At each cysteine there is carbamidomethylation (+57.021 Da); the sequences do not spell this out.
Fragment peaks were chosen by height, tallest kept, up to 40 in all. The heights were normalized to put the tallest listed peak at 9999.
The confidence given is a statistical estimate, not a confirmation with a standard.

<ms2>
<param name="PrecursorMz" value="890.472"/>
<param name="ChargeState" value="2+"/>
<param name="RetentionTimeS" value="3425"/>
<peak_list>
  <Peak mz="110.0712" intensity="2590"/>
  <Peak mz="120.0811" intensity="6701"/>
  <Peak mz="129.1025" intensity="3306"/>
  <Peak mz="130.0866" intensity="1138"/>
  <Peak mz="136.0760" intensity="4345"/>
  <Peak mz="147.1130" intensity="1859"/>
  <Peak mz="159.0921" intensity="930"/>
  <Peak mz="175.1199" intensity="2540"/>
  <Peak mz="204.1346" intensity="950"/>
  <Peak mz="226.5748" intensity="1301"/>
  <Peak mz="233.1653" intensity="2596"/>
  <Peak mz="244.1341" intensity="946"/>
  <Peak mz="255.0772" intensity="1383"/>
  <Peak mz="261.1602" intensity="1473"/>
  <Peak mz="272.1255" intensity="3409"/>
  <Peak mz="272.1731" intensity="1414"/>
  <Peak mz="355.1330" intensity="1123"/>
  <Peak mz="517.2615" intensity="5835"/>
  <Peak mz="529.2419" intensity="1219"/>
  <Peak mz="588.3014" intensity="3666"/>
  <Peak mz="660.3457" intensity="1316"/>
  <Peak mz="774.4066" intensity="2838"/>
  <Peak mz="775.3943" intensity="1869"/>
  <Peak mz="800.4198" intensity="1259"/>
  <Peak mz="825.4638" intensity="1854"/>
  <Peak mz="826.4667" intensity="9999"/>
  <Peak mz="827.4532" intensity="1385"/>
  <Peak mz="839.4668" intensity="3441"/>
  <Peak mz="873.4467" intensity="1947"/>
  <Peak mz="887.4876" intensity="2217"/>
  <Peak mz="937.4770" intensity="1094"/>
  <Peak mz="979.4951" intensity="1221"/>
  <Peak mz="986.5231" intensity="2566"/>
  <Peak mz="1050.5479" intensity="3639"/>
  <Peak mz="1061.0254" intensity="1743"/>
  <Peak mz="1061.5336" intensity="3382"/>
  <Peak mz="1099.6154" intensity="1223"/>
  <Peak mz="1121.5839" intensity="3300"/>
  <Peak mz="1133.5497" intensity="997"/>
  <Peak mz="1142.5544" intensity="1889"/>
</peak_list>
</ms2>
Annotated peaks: 120.08 [immonium F], 129.10 [y1-H2O], 130.09 [y1-NH3], 136.08 [immonium Y], 147.11 [y1], 204.13 [y2], 233.17 [a2], 261.16 [b2], 517.26 [y5], 529.24 [b5-NH3], 588.30 [y6], 774.41 [y8], 887.49 [y9], 1050.55 [y10], 1121.58 [y11]
Assignment: FLGNNLAYLSVAPSEGK
Confidence: firm
Competing matches: -
Modifications: none; Chemical formula: C81H126N20O25; Intensity explained: 46%; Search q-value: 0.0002; Neutral mass: 1778.929 Da

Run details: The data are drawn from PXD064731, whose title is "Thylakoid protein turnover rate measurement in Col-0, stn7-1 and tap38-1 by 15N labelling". In terms of species, the sample is from Arabidopsis thaliana. Recorded for this sample: strain: Col-0; genotype: wild type; treatment: 15N metabolic labelling. Digest: trypsin. Fragment spectra were generated by HCD and measured on Orbitrap Exploris 240.